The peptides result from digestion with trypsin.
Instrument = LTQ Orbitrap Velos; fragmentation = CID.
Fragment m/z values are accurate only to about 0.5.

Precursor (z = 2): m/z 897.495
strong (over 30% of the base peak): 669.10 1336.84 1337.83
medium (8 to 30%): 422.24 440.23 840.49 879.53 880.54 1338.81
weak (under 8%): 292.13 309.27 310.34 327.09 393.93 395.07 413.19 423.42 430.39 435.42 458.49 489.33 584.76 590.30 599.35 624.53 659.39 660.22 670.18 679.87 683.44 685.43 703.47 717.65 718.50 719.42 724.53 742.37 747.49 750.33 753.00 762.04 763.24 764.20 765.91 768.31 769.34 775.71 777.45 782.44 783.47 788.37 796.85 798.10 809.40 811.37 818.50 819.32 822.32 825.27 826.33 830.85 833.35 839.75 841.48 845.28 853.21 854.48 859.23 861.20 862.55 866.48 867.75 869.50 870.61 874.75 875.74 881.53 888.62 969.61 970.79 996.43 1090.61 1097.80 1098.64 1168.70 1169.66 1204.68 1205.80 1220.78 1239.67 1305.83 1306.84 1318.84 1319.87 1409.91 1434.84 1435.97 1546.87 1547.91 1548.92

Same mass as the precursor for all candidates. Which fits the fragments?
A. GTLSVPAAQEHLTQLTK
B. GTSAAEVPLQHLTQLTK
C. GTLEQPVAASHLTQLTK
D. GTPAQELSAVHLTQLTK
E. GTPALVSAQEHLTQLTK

Which one? A, GTLSVPAAQEHLTQLTK.

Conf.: 99%
Marked peaks:
  489.33 y4
  590.30 y5
  703.47 y6
  840.49 y7
  969.61 y8
  1168.70 y10
  1239.67 y11
  1336.84 y12
  669.10 y12^2
  1435.97 y13
  1204.68 b12
  1546.87 b15
  685.43 y6-H2O
  440.23 b5-H2O
  430.39 a5
  841.48 y7 isotope
  1169.66 y10 isotope
  1205.80 b12 isotope
  1337.83 y12 isotope
  1547.91 b15 isotope